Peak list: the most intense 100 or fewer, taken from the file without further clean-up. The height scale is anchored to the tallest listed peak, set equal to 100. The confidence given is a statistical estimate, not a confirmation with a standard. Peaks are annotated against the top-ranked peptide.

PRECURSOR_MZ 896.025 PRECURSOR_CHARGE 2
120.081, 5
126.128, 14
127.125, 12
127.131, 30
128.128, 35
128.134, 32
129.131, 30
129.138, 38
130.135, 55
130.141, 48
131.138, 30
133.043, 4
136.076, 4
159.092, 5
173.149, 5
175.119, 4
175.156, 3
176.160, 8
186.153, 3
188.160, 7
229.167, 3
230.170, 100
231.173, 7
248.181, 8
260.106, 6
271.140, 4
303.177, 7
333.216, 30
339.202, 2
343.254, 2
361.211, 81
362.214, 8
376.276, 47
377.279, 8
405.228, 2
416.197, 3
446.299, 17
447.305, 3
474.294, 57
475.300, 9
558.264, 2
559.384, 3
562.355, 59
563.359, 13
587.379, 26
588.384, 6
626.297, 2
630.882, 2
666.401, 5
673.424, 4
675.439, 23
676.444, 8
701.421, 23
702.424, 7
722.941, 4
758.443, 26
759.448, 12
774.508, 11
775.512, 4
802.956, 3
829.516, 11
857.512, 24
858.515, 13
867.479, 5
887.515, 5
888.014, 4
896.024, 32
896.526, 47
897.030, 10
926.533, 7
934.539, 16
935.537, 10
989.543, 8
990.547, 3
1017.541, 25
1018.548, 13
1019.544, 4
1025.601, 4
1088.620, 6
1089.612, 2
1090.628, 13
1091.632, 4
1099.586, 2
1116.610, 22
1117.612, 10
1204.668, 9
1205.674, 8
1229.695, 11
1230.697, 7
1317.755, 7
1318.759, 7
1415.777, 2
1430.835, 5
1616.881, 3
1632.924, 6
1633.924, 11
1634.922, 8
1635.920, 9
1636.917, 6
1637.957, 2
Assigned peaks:
y(1) +K[TMT6plex]	376.276
y(2) +W	562.355
y(3) +I	675.439
y(4) +V	774.508
y(5) +C[Carbamidomethyl]	934.539
y(7) +GV	1090.628
y(8) +N	1204.668
y(9) +L	1317.755
y(10) +I	1430.835
b(1) +[TMT6plex]-M	361.211
b(2) +I	474.294
b(3) +L	587.379
b(4) +N	701.421
b(5) +G	758.443
b(6) +V	857.512
b(7) +C[Carbamidomethyl]	1017.541
b(8) +V	1116.610
b(9) +I	1229.695
b(10) +W	1415.777
b(8)-NH3	1099.586
a(1)	333.216
a(2)	446.299
a(3)	559.384
a(4)	673.424
a(6)	829.516
a(7)	989.543
a(8)	1088.620
prec-NH3²⁺	887.515
prec²⁺	896.024
int(VC[Carbamidomethyl])	260.106
int(NGV)	271.140
int(GVC[Carbamidomethyl]V)	416.197
imm. C(cam)	133.043
imm. W	159.092
cleaved tag	230.170
reporter	126.128
reporter	127.125
reporter	127.131
reporter	128.128
reporter	128.134
reporter	129.131
reporter	129.138
reporter	130.135
reporter	130.141
reporter	131.138
cleaved tag M+1	231.173
b(1) M+1	362.214
y(1) M+1	377.279
a(2) M+1	447.305
b(2) M+1	475.300
y(2) M+1	563.359
b(3) M+1	588.384
y(3) M+1	676.444
b(4) M+1	702.424
b(5) M+1	759.448
y(4) M+1	775.512
b(6) M+1	858.515
prec-NH3²⁺ M+1	888.014
prec²⁺ M+1	896.526
prec²⁺ M+2	897.030
y(5) M+1	935.537
a(7) M+1	990.547
b(7) M+1	1018.548
b(7) M+2	1019.544
y(7) M+1	1091.632
b(8) M+1	1117.612
y(8) M+1	1205.674
b(9) M+1	1230.697
y(9) M+1	1318.759
Top candidate: [TMT6plex]-MILNGVC[Carbamidomethyl]VIWK[TMT6plex], very strong
Modifications: a TMT 6/10/11-plex tag on the N-terminus, carbamidomethylation on C7 and a TMT 6/10/11-plex tag on K11 | Monoisotopic mass: 1790.0352 Da | Share of listed intensity explained: 90% | Bonds covered: 10 of 10 | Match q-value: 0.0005 | Source protein: Core-binding factor subunit beta (CBFB, Q13951) | Taxon: Homo sapiens | Measured neutral mass: 1790.035 Da | Peptide ends: one end was not made by the enzyme | Order not shown by the fragments: none

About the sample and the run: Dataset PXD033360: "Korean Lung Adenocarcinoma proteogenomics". The biological material was derived from Homo sapiens. Digestion of the proteins employed trypsin. How were the spectra acquired? On Q Exactive, using HCD.